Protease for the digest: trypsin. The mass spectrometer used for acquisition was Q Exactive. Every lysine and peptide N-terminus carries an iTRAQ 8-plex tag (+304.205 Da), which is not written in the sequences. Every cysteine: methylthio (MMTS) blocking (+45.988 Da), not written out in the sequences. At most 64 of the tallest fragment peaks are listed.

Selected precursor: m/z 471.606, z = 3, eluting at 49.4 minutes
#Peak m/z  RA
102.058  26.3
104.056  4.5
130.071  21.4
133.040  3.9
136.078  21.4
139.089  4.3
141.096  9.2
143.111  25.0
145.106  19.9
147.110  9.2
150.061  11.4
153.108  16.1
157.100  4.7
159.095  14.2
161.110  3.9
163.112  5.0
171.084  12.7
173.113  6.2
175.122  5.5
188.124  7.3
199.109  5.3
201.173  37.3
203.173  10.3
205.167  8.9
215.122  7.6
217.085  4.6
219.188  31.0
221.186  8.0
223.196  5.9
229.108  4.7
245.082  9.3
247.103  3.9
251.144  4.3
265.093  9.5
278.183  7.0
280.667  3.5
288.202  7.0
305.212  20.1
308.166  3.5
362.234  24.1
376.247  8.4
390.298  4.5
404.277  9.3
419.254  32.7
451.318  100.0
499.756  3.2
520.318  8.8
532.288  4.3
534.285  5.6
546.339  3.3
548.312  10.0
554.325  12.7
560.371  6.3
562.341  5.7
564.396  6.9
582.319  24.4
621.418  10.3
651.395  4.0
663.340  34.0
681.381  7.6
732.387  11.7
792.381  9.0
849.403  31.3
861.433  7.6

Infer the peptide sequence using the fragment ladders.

Precursor m/z = 471.606, charge = 3+, neutral mass = 1411.796 Da.

y series from the C-terminal end, starting value H2O + H+ (19.018):
y1 451.318: +432.300 = K(+304.21)
y2 564.396: +113.078 = L/I
y3 621.418: +57.022 = G
From the final y ion to the full peptide (MH+): 791.39 = an unresolved gap

b ions read from the N-terminal end; the starting point is a proton (1.007):
b1 362.234: +361.227 = G with the terminal +304.21
b2 548.312: +186.078 = W
b3 663.340: +115.028 = D
b4 792.381: +129.041 = E
b5 849.403: +57.022 = G
Interval from the last b ion to the full peptide (MH+ less H2O): 545.39 = perhaps K(+304.21) + L/I (order unknown)

Assigned peptide GWDEGIK, theoretical mass 1411.792 Da. The steps do not tell L from I, so the letters chosen there are not shown by the ladders.

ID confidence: confident, 99%
Peak assignments:
305.212 → cleaved tag
362.234 → b1
451.318 → y1
520.318 → a2
548.312 → b2
564.396 → y2
621.418 → y3
663.340 → b3
792.381 → b4
849.403 → b5